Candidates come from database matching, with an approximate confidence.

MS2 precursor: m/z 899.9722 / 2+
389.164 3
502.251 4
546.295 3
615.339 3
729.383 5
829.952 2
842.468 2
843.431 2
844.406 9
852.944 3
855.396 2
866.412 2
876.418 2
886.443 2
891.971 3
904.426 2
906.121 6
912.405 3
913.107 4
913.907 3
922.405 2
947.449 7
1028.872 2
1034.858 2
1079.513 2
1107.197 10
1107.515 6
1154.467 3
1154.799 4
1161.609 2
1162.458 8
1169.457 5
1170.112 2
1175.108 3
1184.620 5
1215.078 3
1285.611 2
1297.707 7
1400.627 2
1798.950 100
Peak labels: {"y7": 844.406, "y10 +NLL": 1184.620, "y11 +I": 1297.707, "b4": 389.164, "b5 +I": 502.251, "b6 +I": 615.339, "b7 +N": 729.383, "b8 +L": 842.468, "p": 1798.950}
Likeliest peptide: DTTAIINLLDPINEEK (high)
PTMs: none
Elemental formula: C78H131N19O29
Monoisotopic mass: 1797.9360 Da
Mass error: -3.4 ppm
Matched intensity: 57%
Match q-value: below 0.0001
Neutral mass: 1797.930 Da
Stretches of unproven order: D1-A4, D10-K16

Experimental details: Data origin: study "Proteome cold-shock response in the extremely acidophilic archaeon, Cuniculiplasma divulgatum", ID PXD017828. The sample originates from Cuniculiplasma divulgatum. Sample details: strain: S5 (JCM 30642T); material: cells; medium: modified DSMZ medium 88. Enzymatic digestion was performed using trypsin.